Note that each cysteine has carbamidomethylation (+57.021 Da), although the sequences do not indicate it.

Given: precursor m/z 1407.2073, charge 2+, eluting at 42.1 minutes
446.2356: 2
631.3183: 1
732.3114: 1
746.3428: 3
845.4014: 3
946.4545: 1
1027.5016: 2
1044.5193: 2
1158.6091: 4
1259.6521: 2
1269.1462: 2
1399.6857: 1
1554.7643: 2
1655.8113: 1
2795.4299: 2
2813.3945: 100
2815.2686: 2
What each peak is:
  446.2356 y4+
  631.3183 y7+
  746.3428 y8+
  1044.5193 y11+
  1554.7643 y16+
  1655.8113 y17+
  732.3114 b6+
  845.4014 b7+
  946.4545 b8+
  1158.6091 b10+
  1259.6521 b11+
  1027.5016 b9-H2O+
  2813.3945 p+
Assignment: YNPDIEITVITPAQVDQAVN[+0.9840]GGAGVDR (fairly confident)
Molecular formula: C121H193N33O44 | Explained intensity: 95% | Protein match: Glycosyltransferase (CCNA_00466, A0A0H3C5G9) | Organism: Caulobacter vibrioides | Neutral mass: 2812.400 Da | Order taken from the database: Y1-E6, V9-I10, P12-D16, Q17-V19, G21-A23, G24-R27

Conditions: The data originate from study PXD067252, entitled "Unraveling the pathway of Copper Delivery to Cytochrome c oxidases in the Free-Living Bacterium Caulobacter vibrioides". The sample originates from Caulobacter vibrioides NA1000. Recorded for this sample: strain: NA1000; material: whole cells. Protease used: trypsin. The measurements were made on timsTOF Pro.